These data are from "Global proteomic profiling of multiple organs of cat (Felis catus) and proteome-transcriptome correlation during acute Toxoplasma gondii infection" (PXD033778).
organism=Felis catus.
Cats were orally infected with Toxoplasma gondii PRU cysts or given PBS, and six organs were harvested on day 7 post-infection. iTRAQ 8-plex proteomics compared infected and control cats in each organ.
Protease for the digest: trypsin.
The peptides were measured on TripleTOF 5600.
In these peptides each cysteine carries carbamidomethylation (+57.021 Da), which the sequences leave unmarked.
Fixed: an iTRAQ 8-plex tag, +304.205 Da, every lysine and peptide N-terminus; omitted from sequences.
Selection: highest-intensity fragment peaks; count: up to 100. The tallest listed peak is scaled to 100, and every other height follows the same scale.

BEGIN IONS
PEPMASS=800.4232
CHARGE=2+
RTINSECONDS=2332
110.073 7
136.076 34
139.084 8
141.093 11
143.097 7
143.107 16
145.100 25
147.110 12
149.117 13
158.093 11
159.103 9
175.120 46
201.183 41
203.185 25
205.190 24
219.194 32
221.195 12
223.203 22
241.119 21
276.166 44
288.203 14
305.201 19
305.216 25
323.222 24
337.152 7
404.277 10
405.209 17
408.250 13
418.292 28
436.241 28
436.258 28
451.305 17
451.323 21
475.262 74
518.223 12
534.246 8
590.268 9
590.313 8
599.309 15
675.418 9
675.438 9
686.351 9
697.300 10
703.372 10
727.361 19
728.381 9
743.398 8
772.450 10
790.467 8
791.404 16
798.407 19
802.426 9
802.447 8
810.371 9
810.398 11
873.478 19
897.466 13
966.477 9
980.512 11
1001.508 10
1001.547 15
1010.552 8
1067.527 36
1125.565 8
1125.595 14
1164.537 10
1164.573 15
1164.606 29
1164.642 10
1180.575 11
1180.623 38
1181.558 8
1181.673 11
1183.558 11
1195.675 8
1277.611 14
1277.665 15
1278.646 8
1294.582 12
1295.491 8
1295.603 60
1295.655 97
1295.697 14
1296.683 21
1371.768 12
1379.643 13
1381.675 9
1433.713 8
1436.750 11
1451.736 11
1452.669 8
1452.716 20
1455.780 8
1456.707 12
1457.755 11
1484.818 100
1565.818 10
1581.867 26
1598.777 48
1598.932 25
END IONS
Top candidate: MYQAVLDATQR
Probability: 0.99
PTMs: only the fixed ones
Chemical formula: C62[13C]7H114N19[15N]O21S
Monoisotopic mass: 1598.8393 Da
Matched intensity: 21%
Order not shown by the fragments: A8-Q10
Fragment ions: 136.08: imm(Y), 158.09: y1-NH3, 175.12: y1, 408.25: a1, 436.26: b1, 475.26: y4, 599.31: b2, 686.35: y6-NH3, 703.37: y6, 727.36: b3, 798.41: b4, 802.45: y7, 873.48: y8, 897.47: b5, 1001.55: y9, 1010.55: b6, 1125.60: b7, 1164.61: y10